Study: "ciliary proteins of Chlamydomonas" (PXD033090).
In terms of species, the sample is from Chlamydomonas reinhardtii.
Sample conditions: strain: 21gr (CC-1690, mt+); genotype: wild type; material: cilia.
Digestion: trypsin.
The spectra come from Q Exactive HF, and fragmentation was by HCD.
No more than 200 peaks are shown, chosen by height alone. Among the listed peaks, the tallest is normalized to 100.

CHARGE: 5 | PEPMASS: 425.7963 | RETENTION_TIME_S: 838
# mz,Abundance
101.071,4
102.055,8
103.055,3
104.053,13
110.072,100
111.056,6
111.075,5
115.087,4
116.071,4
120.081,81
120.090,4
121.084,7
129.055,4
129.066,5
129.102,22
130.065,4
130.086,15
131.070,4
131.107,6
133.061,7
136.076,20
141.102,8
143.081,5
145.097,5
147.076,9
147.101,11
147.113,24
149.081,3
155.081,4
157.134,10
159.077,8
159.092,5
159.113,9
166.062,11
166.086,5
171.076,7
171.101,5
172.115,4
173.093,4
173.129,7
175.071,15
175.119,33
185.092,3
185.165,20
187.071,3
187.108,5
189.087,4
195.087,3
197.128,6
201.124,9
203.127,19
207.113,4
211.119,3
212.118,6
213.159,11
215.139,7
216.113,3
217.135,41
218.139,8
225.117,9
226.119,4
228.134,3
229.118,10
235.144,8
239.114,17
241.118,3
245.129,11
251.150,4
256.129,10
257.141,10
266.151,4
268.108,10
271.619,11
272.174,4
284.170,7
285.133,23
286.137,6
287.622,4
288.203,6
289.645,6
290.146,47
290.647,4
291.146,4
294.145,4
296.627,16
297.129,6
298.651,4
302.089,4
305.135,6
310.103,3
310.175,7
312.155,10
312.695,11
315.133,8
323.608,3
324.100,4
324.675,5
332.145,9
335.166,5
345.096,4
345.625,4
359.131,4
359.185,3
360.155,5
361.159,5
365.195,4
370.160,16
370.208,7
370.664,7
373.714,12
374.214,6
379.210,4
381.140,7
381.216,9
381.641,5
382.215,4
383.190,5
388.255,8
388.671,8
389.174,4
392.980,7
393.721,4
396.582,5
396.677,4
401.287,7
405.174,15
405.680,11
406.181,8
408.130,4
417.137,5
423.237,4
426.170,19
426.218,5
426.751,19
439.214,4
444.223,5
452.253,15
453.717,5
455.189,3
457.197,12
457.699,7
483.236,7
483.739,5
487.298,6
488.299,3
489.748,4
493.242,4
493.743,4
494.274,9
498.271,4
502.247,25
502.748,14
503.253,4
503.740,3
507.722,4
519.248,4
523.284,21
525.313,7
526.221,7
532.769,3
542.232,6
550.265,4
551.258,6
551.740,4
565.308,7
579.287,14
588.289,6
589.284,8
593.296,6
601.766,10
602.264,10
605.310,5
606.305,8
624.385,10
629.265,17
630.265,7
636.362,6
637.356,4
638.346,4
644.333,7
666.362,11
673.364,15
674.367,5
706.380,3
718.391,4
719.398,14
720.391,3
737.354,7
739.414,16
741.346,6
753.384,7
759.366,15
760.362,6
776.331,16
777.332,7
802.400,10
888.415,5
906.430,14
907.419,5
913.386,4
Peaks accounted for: 110.072 immonium H | 120.081 immonium F | 290.146 y2 | 175.119 y1 | 285.133 b2 | 629.265 y5 | 776.331 y6 | 370.160 b6(2+) | 405.174 y3 | 457.197 y7(2+) | 271.619 y4(2+) | 602.264 y10(2+) iso1 | 601.766 y10(2+) | 257.141 a2 | 406.181 y3 iso1 | 315.133 y5(2+) | 388.671 y6(2+) | 121.084 immonium F iso1 | 777.332 y6 iso1 | 457.699 y7(2+) iso1 | 370.664 b6(2+) iso1 | 630.265 y5 iso1 | 542.232 y4 | 286.137 b2 iso1 | 305.135 y7(3+) | 111.075 immonium H iso1 | 389.174 y6(2+) iso1 | 507.722 y8(2+) | 396.677 b7-18(2+) | 913.386 y7 | 503.740 b9-18(2+) | 455.189 internal TTHD
Rank 1: FHTTHDAITSTHFSHDDR (prob. 0.99)
Molecular formula: C91H129N29O31 | Calculated mass: 2123.9409 Da | Bond coverage: 11 of 17 | Stretches of unproven order: F1-H2, T3-D6, A7-I8, T9-S10